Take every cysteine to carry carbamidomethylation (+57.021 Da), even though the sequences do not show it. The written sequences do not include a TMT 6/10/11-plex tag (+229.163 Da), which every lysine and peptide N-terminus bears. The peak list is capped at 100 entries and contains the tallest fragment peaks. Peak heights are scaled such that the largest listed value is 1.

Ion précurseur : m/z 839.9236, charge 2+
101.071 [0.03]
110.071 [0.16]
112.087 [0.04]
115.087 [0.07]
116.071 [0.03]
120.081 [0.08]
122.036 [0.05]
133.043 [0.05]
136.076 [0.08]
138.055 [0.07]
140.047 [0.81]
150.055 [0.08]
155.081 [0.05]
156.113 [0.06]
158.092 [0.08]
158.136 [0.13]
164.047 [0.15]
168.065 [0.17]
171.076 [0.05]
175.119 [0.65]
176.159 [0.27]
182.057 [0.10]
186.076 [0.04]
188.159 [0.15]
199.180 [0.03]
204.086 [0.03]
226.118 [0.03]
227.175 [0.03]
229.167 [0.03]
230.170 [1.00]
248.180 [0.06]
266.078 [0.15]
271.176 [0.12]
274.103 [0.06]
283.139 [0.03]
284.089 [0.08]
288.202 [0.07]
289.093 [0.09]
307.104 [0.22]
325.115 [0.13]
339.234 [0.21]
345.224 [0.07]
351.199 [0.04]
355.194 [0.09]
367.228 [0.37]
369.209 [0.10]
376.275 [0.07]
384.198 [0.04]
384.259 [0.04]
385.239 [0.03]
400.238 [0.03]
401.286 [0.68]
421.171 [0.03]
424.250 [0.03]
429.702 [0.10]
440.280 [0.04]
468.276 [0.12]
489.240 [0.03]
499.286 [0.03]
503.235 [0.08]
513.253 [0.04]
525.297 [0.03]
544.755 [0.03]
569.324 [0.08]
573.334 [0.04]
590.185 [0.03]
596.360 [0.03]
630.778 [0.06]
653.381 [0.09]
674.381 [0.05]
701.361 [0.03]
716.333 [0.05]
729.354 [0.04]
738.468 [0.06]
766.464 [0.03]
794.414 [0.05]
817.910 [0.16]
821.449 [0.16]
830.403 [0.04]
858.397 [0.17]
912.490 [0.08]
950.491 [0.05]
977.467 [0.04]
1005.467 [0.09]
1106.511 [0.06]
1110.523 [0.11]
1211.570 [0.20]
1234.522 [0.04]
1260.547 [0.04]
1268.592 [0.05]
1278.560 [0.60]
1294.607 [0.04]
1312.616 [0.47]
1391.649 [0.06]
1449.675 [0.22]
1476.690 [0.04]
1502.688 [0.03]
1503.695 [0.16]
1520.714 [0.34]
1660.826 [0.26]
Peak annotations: y_1+ +R 175.119 | y_2+ +L 288.202 | y_3+ +I 401.286 | y_5+ +GD 573.334 | y_6+ +T 674.381 | y_7+ +F 821.449 | y_8+ +E 950.491 | y_9+ +C 1110.523 | y_10+ +T 1211.570 | y_11+ +T 1312.616 | b_1+ +H 367.228 | b_2+ +T 468.276 | b_3+ +T 569.324 | b_4+ +C 729.354 | b_5+ +E 858.397 | b_6+ +F 1005.467 | b_6++ 503.235 | b_7+ +T 1106.511 | b_9+ +GD 1278.560 | b_10+ +I 1391.649 | y_1-NH3+ 158.092 | y_2-NH3+ 271.176 | y_3-NH3+ 384.259 | y_4-NH3+ 499.286 | y_11-H2O+ 1294.607 | b_7-H2O++ 544.755 | b_9-H2O+ 1260.547 | b_9-H2O++ 630.778 | a_1+ 339.234 | a_2+ 440.280 | a_4+ 701.361 | a_5+ 830.403 | a_6+ 977.467 | int(IL-CO) 199.180 | int(IL) 227.175 | int(TGD) 274.103 | int(FTGD) 421.171 | immonium H 110.071 | immonium R-NH3 112.087 | immonium F 120.081 | immonium C(cam) 133.043 | whole tag 230.170
Best hit: HTTCEFTGDILR, probability 99%
Mods: only the fixed ones
Elemental formula: C69[13C]4H116N19[15N]O23S
Cleavages seen: 10 of 11
From protein: Vacuolar proton pump subunit B (NEMVEDRAFT_v1g99968, A7S0L1)
Position in protein: 90-101
Stretches of unproven order: G8-D9

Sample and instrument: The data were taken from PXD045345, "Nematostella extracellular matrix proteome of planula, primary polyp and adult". The analysed material came from Nematostella vectensis. The sample: material: decellularized mesoglea (extracellular matrix). Peptides were generated by digestion with trypsin. The measurements were made on Q Exactive.